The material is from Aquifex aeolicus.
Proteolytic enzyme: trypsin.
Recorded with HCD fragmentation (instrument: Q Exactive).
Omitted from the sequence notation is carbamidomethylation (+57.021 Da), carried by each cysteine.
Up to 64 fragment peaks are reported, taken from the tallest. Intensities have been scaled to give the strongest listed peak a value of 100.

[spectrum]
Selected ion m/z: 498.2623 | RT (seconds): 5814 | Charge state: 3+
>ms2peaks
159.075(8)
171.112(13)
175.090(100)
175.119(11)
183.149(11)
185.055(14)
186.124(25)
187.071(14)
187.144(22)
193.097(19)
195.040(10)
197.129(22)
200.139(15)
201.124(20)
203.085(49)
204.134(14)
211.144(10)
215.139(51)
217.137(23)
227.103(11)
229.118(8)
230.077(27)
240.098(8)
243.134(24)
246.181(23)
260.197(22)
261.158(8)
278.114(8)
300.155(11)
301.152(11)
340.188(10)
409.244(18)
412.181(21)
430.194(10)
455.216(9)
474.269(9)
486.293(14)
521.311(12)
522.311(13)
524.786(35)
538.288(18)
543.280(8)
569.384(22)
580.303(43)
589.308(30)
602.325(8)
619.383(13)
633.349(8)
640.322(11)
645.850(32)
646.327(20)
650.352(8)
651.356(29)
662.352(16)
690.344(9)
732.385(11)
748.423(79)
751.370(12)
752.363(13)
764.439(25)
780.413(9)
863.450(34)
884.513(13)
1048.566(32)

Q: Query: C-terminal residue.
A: Residue: lysine (K).

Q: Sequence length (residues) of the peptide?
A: The peptide is 13 residues long.

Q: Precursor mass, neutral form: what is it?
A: 1491.765 Da, i.e. (m/z − 1.00728) × 3.

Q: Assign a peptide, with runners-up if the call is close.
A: AMIEGKDPLEYVK - 99%

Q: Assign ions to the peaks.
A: a2 at 175.090, y6 at 748.423, b2 at 203.085, y10-H2O^2 at 580.303, y9^2 at 524.786, y7 at 863.450, y9 at 1048.566, y11^2 at 645.850, y10^2 at 589.308, y2 at 246.181, y4 at 538.288, y3 at 409.244, internal IEG at 300.155, internal GKD at 301.152, internal PLE at 340.188, internal EGKD at 430.194, internal DPLE at 455.216

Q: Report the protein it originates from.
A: Flavocytochrome C sulfide dehydrogenase (dhsU, O66598), residues 359 to 371.

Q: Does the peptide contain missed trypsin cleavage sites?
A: 1 in total, after K6.

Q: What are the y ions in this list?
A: y2, y3, y4, y6, y7, y9, y10 and y11.